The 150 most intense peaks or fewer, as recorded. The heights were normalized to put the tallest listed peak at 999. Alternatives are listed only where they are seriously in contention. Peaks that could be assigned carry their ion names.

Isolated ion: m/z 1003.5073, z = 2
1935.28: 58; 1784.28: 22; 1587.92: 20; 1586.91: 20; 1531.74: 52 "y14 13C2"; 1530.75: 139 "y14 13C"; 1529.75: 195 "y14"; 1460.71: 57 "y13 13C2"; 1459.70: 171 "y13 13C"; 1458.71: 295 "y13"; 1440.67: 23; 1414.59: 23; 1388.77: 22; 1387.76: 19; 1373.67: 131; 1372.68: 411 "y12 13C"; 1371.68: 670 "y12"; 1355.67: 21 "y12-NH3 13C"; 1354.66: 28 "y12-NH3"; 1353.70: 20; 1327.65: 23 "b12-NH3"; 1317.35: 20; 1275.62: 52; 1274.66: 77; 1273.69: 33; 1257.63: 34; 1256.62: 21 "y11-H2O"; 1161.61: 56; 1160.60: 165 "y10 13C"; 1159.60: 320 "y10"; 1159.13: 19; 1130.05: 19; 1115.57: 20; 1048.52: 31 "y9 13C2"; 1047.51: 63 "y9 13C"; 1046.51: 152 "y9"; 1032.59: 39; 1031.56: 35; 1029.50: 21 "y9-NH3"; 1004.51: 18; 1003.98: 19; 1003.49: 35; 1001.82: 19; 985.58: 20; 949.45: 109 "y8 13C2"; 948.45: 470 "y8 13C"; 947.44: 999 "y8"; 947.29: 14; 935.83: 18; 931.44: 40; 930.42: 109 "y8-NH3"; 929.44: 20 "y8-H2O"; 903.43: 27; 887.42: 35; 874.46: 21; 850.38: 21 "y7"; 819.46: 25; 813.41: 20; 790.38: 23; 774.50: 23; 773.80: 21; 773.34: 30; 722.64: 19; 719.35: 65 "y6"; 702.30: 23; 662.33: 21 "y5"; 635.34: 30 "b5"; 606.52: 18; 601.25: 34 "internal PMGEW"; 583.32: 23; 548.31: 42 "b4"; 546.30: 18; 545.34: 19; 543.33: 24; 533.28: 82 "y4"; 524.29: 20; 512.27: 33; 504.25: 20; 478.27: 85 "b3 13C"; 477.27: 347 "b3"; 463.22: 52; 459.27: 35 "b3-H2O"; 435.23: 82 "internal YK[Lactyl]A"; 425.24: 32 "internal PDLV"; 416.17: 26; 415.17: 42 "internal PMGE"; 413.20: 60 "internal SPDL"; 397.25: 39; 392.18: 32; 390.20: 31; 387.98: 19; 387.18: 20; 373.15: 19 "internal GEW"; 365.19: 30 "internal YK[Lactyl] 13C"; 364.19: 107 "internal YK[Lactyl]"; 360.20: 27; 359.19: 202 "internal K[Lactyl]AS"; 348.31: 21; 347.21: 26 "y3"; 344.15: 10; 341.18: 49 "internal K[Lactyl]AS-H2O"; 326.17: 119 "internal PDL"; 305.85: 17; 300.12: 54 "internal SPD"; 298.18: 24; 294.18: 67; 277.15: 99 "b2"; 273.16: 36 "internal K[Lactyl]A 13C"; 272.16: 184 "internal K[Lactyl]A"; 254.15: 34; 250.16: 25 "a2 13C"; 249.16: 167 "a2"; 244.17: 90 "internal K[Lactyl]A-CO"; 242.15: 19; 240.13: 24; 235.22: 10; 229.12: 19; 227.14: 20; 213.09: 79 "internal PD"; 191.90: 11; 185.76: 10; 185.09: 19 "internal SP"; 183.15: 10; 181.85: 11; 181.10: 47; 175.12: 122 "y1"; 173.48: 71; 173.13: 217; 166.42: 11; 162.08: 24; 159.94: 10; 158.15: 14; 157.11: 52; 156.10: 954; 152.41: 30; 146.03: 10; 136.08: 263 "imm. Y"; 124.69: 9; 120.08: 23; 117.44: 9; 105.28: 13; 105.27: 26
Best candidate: LYK[Lactyl]ASPDLVPMGEWTAR - 0.90
Modified residues: lactylation on K3 | Monoisotopic mass: 2004.9979 Da | Mass error: +1.1 ppm | Matched intensity: 68% | Cleavages seen: 13 of 16 | Species: Mus musculus | Order not shown by the fragments: L1-Y2, P6-D7, T15-A16

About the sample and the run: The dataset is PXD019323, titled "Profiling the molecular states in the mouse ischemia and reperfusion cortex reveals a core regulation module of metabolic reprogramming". The sample was taken from Mus musculus. Proteins were cut into peptides with trypsin. The fragmentation method was HCD, and the measurements were made on Q Exactive Plus.